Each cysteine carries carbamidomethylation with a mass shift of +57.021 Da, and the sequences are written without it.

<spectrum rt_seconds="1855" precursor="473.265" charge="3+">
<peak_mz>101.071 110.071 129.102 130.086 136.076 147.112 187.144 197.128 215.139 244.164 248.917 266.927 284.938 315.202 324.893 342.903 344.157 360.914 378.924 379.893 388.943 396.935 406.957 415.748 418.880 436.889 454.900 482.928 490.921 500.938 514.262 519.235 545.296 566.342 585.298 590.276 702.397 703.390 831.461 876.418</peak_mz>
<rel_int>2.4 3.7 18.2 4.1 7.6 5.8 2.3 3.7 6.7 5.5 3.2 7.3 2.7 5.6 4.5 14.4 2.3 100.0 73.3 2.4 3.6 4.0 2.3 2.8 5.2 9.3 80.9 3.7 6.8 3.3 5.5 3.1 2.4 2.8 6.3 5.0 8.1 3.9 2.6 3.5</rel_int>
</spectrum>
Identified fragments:
147.11	y1
315.20	y3
514.26	b4
585.30	b5
876.42	b7
129.10	y1-H2O
130.09	y1-NH3
101.07	imm. Q
136.08	imm. Y
Sequence: RIEDAYQKVPAK [0.90]
Modifications: none | Bond coverage: 5 of 11 | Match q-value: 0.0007 | Protein's organism: Bacillus atrophaeus | Precursor neutral mass: 1416.773 Da

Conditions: Origin (species): Bacillus atrophaeus ATCC 9372. Experimental condition: strain: ATCC 9372; material: spores; extract: SDS-PAGE single band, trypsin digest. Proteins were proteolysed with trypsin. The mass spectrometer used for acquisition was Q Exactive HF.